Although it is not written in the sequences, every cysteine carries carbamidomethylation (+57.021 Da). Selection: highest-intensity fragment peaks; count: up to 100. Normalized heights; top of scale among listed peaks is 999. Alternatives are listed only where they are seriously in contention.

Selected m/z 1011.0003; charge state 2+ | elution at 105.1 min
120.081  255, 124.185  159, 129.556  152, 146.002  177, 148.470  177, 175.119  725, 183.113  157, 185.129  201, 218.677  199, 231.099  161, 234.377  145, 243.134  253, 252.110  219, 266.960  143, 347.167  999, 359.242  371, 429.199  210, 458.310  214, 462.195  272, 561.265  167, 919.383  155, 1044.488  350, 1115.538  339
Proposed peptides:
1. IEADLHNLAPSIGEVN[Deamidated]GDR - very likely
Precursor error: -0.0 ppm | Bonds covered: 8 of 18 | From protein: Endonuclease I (endA, B4EX76) | Position in protein: 123-141 | Organism: Proteus mirabilis
Matched peaks: {"y3": 347.167, "y1": 175.119, "y10": 1044.488, "y11": 1115.538, "y4": 462.195, "b2": 243.134, "internal HN": 252.110, "b4": 429.199, "internal LA": 185.129, "y5": 561.265}

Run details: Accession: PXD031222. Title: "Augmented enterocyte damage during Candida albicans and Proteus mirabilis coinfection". The study covers Candida albicans and Proteus mirabilis HI4320. Recorded for this sample: strain: HI4320; medium: KBM cell culture medium; treatment: none (unconditioned medium); time: 5 h. Proteins were digested with trypsin. Tandem mass spectra were obtained on Q Exactive HF.